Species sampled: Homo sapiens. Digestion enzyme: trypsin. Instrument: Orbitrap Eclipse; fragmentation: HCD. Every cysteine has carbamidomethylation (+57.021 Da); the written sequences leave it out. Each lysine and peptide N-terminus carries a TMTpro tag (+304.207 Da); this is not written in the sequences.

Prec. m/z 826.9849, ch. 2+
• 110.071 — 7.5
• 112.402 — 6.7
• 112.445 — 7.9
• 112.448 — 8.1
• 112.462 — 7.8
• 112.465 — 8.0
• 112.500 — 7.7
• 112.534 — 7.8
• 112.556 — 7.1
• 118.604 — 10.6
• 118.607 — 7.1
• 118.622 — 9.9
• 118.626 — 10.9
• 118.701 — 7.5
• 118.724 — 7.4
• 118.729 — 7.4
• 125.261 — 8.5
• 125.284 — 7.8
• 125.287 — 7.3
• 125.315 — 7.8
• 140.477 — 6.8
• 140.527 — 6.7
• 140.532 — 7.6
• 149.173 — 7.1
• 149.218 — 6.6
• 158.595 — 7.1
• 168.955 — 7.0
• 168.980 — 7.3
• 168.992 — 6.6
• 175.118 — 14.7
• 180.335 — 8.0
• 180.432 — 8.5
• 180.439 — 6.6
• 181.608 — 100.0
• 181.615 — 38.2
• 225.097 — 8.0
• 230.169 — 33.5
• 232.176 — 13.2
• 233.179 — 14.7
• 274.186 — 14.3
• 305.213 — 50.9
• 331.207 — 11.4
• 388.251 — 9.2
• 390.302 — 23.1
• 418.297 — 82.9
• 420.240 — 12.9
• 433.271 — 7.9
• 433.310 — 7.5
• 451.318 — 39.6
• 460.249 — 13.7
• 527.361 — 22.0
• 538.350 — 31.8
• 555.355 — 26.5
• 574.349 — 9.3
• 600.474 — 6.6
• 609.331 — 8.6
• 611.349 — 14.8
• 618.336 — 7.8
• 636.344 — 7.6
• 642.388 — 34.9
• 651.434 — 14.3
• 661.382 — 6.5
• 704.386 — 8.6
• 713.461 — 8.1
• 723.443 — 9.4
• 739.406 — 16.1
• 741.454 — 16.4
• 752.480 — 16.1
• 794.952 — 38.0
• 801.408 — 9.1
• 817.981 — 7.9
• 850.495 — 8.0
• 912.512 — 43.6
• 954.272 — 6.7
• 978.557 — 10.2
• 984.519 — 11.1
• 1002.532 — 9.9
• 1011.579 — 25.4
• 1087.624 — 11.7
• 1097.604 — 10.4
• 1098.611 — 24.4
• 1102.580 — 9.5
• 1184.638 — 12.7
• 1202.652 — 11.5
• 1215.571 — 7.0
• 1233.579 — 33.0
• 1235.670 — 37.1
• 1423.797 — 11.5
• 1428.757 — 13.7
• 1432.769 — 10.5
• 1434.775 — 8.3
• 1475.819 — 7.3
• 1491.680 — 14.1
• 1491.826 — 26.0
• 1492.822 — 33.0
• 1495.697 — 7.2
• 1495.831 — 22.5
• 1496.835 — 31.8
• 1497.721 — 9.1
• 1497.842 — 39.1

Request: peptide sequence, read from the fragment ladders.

With a charge of 2+, the precursor at m/z 826.9849 amounts to 1651.955 Da as a neutral molecule.

The y ladder begins at 19.018 (water plus a proton) and is read from the C-terminus:
y1 451.318: +432.300 = K(+304.21)
y2 538.350: +87.032 = S
y3 651.434: +113.084 = L/I
y4 752.480: +101.046 = T
y5 912.512: +160.032 = C(+57.02)
y6 1011.579: +99.067 = V
y7 1098.611: +87.032 = S
y8 1235.670: +137.059 = H
Remainder from the last y ion to MH+: 417.29 = L/I with the terminal +304.21

b ions, from the N-terminus, starting at a proton (1.007):
b1 418.297: +417.290 = L/I with the terminal +304.21
b2 555.355: +137.058 = H
b3 642.388: +87.033 = S
b4 741.454: +99.066 = V
b6 1002.532: +261.078 = a gap (could be C(+57.02) + T, or M(+15.99) + N, in either order)
b8 1202.652: +200.120 = a gap (could be L/I + S, or T + V, in either order)
Gap between the last b ion and the whole peptide (MH+, less water): 432.30 = K(+304.21)

Calculated mass 1651.958 Da; matched peptide LHSVCTLSK. Caveat: nothing in these steps tells L from I.

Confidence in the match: 0.99
Marked peaks:
- 418.30: b1
- 305.21: intact tag
- 912.51: y5
- 451.32: y1
- 1235.67: y8
- 642.39: b3
- 538.35: y2
- 555.36: b2
- 1011.58: y6
- 1098.61: y7
- 390.30: a1
- 527.36: a2
- 741.45: b4
- 752.48: y4
- 651.43: y3
- 1184.64: b8-H2O
- 1202.65: b8
- 984.52: b6-H2O
- 1097.60: b7-H2O
- 1002.53: b6
- 723.44: b4-H2O
- 609.33: y8-H2O++
- 713.46: a4
- 817.98: precursor-H2O++
- 618.34: y8++
- 433.31: y1-H2O
- 110.07: Imm-H